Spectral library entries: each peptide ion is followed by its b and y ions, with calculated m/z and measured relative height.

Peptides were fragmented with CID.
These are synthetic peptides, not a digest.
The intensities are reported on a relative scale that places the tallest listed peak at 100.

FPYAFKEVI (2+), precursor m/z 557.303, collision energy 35
1) 231.170 = 7 [y2]
2) 245.128 = 17 [b2]
3) 360.213 = 1 [y3]
4) 408.192 = 12 [b3]
5) 435.242 = 14 [y7²⁺]
6) 442.221 = 4 [b7²⁺]
7) 479.229 = 21 [b4]
8) 483.768 = 100 [y8²⁺]
9) 488.308 = 9 [y4]
10) 491.755 = 38 [b8²⁺]
11) 626.297 = 8 [b5]
12) 635.376 = 28 [y5]
13) 706.413 = 27 [y6]
14) 754.392 = 4 [b6]
15) 869.477 = 48 [y7]
16) 883.435 = 11 [b7]
17) 966.529 = 5 [y8]
18) 982.503 = 17 [b8]

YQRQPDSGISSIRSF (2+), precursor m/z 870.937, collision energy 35
1) 292.129 = 1 [b2]
2) 409.219 = 1 [y3]
3) 448.230 = 9 [b3]
4) 522.303 = 2 [y4]
5) 576.289 = 6 [b4]
6) 609.336 = 2 [y5]
7) 696.367 = 4 [y6]
8) 725.376 = 4 [y13²⁺]
9) 744.881 = 12 [b13²⁺]
10) 788.369 = 100 [b6]
11) 789.405 = 26 [y14²⁺]
12) 932.422 = 2 [b8]
13) 953.505 = 100 [y9]
14) 1045.506 = 5 [b9]
15) 1068.532 = 3 [y10]
16) 1132.538 = 2 [b10]
17) 1165.585 = 23 [y11]
18) 1219.570 = 2 [b11]
19) 1293.643 = 6 [y12]
20) 1332.654 = 3 [b12]

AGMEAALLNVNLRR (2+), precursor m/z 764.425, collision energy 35
1) 260.106 = 3 [b3]
2) 389.149 = 7 [b4]
3) 442.775 = 7 [y7²⁺]
4) 444.304 = 7 [y3]
5) 460.186 = 10 [b5]
6) 499.317 = 10 [y8²⁺]
7) 531.223 = 14 [b6]
8) 534.835 = 14 [y9²⁺]
9) 558.347 = 7 [y4]
10) 570.354 = 100 [y10²⁺]
11) 634.875 = 10 [y11²⁺]
12) 644.307 = 24 [b7]
13) 657.415 = 17 [y5]
14) 677.369 = 3 [b13²⁺]
15) 700.396 = 28 [y12²⁺]
16) 728.906 = 17 [y13²⁺]
17) 757.391 = 3 [b8]
18) 771.458 = 10 [y6]
19) 871.434 = 3 [b9]
20) 884.542 = 48 [y7]
21) 970.503 = 10 [b10]
22) 997.627 = 10 [y8]
23) 1068.664 = 7 [y9]
24) 1139.701 = 3 [y10]
25) 1197.630 = 24 [b12]
26) 1353.731 = 48 [b13]

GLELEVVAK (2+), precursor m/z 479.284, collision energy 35
1) 147.113 = 3 [y1]
2) 171.113 = 35 [b2]
3) 218.150 = 20 [y2]
4) 300.155 = 22 [b3]
5) 317.218 = 18 [y3]
6) 394.232 = 27 [y7²⁺]
7) 413.239 = 17 [b4]
8) 416.287 = 18 [y4]
9) 450.774 = 2 [y8²⁺]
10) 542.282 = 11 [b5]
11) 545.329 = 40 [y5]
12) 641.350 = 11 [b6]
13) 658.413 = 73 [y6]
14) 740.419 = 23 [b7]
15) 787.456 = 100 [y7]
16) 811.456 = 12 [b8]

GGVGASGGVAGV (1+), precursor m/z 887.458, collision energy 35
1) 342.177 = 3 [b5]
2) 429.209 = 10 [b6]
3) 459.256 = 8 [y6]
4) 486.231 = 5 [b7]
5) 543.252 = 8 [b8]
6) 546.288 = 17 [y7]
7) 617.325 = 5 [y8]
8) 642.321 = 64 [b9]
9) 674.347 = 27 [y9]
10) 713.358 = 100 [b10]
11) 770.379 = 61 [b11]
12) 773.415 = 10 [y10]

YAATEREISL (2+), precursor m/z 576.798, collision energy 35
1) 219.134 = 33 [y2]
2) 235.108 = 18 [b2]
3) 306.145 = 6 [b3]
4) 332.218 = 3 [y3]
5) 407.193 = 4 [b4]
6) 411.193 = 3 [b7²⁺]
7) 424.230 = 7 [y7²⁺]
8) 459.748 = 8 [y8²⁺]
9) 461.261 = 2 [y4]
10) 467.735 = 10 [b8²⁺]
11) 495.267 = 3 [y9²⁺]
12) 511.251 = 26 [b9²⁺]
13) 536.235 = 4 [b5]
14) 617.362 = 10 [y5]
15) 692.336 = 4 [b6]
16) 746.404 = 15 [y6]
17) 821.379 = 10 [b7]
18) 847.452 = 25 [y7]
19) 918.489 = 48 [y8]
20) 934.463 = 100 [b8]
21) 989.526 = 4 [y9]
22) 1021.495 = 9 [b9]

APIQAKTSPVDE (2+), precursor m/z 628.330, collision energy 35
1) 263.087 = 19 [y2]
2) 282.181 = 8 [b3]
3) 399.229 = 2 [b8²⁺]
4) 410.240 = 17 [b4]
5) 447.756 = 3 [b9²⁺]
6) 459.209 = 41 [y4]
7) 481.277 = 16 [b5]
8) 497.290 = 17 [b10²⁺]
9) 544.285 = 13 [y10²⁺]
10) 546.241 = 24 [y5]
11) 554.803 = 100 [b11²⁺]
12) 592.812 = 52 [y11²⁺]
13) 609.372 = 11 [b6]
14) 647.288 = 3 [y6]
15) 710.420 = 6 [b7]
16) 775.383 = 29 [y7]
17) 797.452 = 38 [b8]
18) 846.420 = 54 [y8]
19) 974.479 = 32 [y9]
20) 993.573 = 41 [b10]
21) 1087.563 = 21 [y10]
22) 1108.600 = 11 [b11]

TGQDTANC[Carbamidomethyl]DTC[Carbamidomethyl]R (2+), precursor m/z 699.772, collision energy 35
1) 287.135 = 9 [b3]
2) 335.150 = 15 [y2]
3) 402.162 = 26 [b4]
4) 436.197 = 27 [y3]
5) 499.195 = 2 [y8²⁺]
6) 503.210 = 16 [b5]
7) 551.224 = 37 [y4]
8) 556.708 = 24 [y9²⁺]
9) 574.247 = 18 [b6]
10) 620.738 = 25 [y10²⁺]
11) 649.248 = 16 [y11²⁺]
12) 688.290 = 9 [b7]
13) 711.255 = 47 [y5]
14) 825.298 = 100 [y6]
15) 848.320 = 6 [b8]
16) 896.335 = 72 [y7]
17) 963.347 = 15 [b9]
18) 997.383 = 55 [y8]
19) 1064.395 = 4 [b10]
20) 1112.410 = 50 [y9]
21) 1224.426 = 3 [b11]

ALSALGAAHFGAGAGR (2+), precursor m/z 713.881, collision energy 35
1) 232.140 = 1 [y2]
2) 272.160 = 4 [b3]
3) 303.178 = 2 [y3]
4) 343.198 = 10 [b4]
5) 360.199 = 7 [y4]
6) 386.696 = 3 [y8²⁺]
7) 422.215 = 2 [y9²⁺]
8) 431.236 = 4 [y5]
9) 456.282 = 5 [b5]
10) 457.733 = 2 [y10²⁺]
11) 486.244 = 13 [y11²⁺]
12) 488.258 = 33 [y6]
13) 513.303 = 2 [b6]
14) 542.786 = 13 [y12²⁺]
15) 578.305 = 14 [y13²⁺]
16) 584.340 = 9 [b7]
17) 621.821 = 39 [y14²⁺]
18) 635.326 = 42 [y7]
19) 655.377 = 7 [b8]
20) 678.363 = 4 [y15²⁺]
21) 772.385 = 61 [y8]
22) 792.436 = 22 [b9]
23) 843.422 = 51 [y9]
24) 914.459 = 26 [y10]
25) 939.505 = 16 [b10]
26) 971.481 = 100 [y11]
27) 996.526 = 5 [b11]
28) 1067.563 = 11 [b12]
29) 1084.565 = 18 [y12]
30) 1124.585 = 3 [b13]
31) 1155.602 = 3 [y13]
32) 1195.622 = 5 [b14]
33) 1242.634 = 7 [y14]
34) 1252.643 = 2 [b15]

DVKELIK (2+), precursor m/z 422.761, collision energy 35
1) 147.113 = 5 [y1]
2) 215.103 = 4 [b2]
3) 260.197 = 2 [y2]
4) 315.713 = 8 [y5²⁺]
5) 365.247 = 100 [y6²⁺]
6) 373.281 = 4 [y3]
7) 472.240 = 2 [b4]
8) 502.324 = 11 [y4]
9) 585.324 = 3 [b5]
10) 630.419 = 29 [y5]
11) 698.408 = 6 [b6]

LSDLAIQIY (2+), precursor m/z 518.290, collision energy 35
1) 182.081 = 39 [y1]
2) 295.165 = 10 [y2]
3) 423.224 = 3 [y3]
4) 500.271 = 6 [b5]
5) 613.356 = 5 [b6]
6) 741.414 = 20 [b7]
7) 854.498 = 100 [b8]
8) 922.488 = 5 [y8]

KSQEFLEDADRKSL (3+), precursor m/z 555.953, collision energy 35
1) 216.134 = 1 [b2]
2) 219.134 = 2 [y2]
3) 252.169 = 9 [y4²⁺]
4) 344.193 = 1 [b3]
5) 345.201 = 18 [y6²⁺]
6) 347.229 = 1 [y3]
7) 402.714 = 11 [y7²⁺]
8) 431.719 = 1 [b7²⁺]
9) 467.235 = 8 [y8²⁺]
10) 473.235 = 3 [b4]
11) 489.232 = 2 [b8²⁺]
12) 503.330 = 6 [y4]
13) 523.777 = 3 [y9²⁺]
14) 524.751 = 2 [b9²⁺]
15) 597.312 = 6 [y10²⁺]
16) 618.357 = 5 [y5]
17) 620.304 = 5 [b5]
18) 660.315 = 5 [b11²⁺]
19) 661.833 = 11 [y11²⁺]
20) 689.394 = 5 [y6]
21) 724.362 = 21 [b12²⁺]
22) 725.862 = 9 [y12²⁺]
23) 733.388 = 6 [b6]
24) 767.878 = 4 [b13²⁺]
25) 769.378 = 100 [y13²⁺]
26) 804.421 = 8 [y7]
27) 862.430 = 3 [b7]
28) 933.464 = 5 [y8]
29) 977.457 = 5 [b8]
30) 1046.548 = 1 [y9]
31) 1163.521 = 3 [b10]